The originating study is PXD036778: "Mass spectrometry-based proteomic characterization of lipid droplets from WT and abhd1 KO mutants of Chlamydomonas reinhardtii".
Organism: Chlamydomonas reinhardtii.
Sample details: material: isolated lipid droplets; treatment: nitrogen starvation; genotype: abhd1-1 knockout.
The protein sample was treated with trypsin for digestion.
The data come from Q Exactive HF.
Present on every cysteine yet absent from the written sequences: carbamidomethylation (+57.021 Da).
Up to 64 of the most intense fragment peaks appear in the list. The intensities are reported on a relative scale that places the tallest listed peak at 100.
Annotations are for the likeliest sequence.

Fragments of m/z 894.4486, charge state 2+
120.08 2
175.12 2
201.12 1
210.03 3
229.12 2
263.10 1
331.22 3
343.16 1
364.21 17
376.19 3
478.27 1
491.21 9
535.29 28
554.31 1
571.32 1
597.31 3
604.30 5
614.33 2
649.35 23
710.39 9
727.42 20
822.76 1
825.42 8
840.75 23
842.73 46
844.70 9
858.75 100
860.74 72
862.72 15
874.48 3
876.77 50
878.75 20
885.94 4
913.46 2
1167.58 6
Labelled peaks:
- 175.12: y1 +R
- 331.22: y2 +R
- 614.33: y5 +GPE
- 727.42: y6 +I
- 478.27: y8++ +ID
- 535.29: y9++ +N
- 649.35: y11++ +ID
- 229.12: b2 +(+27.99)-SI
- 376.19: b3 +F
- 491.21: b4 +D
- 604.30: b5 +I
- 597.31: y5-NH3
- 710.39: y6-NH3
- 825.42: y7-NH3
- 1167.58: y10-NH3
- 201.12: a2
- 885.94: precursor-NH3++
- 343.16: int(IDN)
- 120.08: immonium F
Call: (+27.99)-SIFDIDNIDIGPERR 75%; alternatively S(+27.99)IFDIDNIDIGPERR 10%
The fragments leave the site open.
Protein's organism: Chlamydomonas reinhardtii; Observed mass: 1786.883 Da